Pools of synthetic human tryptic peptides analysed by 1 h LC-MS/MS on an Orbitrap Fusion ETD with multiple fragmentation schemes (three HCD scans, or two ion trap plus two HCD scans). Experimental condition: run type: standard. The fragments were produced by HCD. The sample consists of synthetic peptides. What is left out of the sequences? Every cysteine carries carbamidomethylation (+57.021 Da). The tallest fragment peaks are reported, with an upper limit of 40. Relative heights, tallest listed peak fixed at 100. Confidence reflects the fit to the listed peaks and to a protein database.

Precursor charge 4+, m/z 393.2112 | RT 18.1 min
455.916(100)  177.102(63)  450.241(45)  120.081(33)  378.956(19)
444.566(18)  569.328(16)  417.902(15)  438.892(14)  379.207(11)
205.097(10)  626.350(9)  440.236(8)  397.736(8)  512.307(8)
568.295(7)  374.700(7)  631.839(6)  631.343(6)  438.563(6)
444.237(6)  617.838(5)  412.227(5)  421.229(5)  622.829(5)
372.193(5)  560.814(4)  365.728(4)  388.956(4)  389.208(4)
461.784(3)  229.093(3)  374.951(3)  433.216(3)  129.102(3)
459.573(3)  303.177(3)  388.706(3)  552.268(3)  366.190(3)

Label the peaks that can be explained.
mz,ion
303.18,y2
440.24,y3
568.30,y4
397.74,y6++
461.78,y7++
512.31,y8++
569.33,y9++
626.35,y10++
417.90,y10+++
455.92,y11+++
378.96,y12++++
205.10,b2
560.81,y9-NH3++
617.84,y10-NH3++
177.10,a2
388.71,precursor-H2O++++
388.96,precursor-NH3++++
229.09,int NN
379.21,int IQH
120.08,imm F
389.21,precursor-NH3++++ iso1

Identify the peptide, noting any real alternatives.
GFNNNTKLIQHQR
Estimated confidence: confident, 99%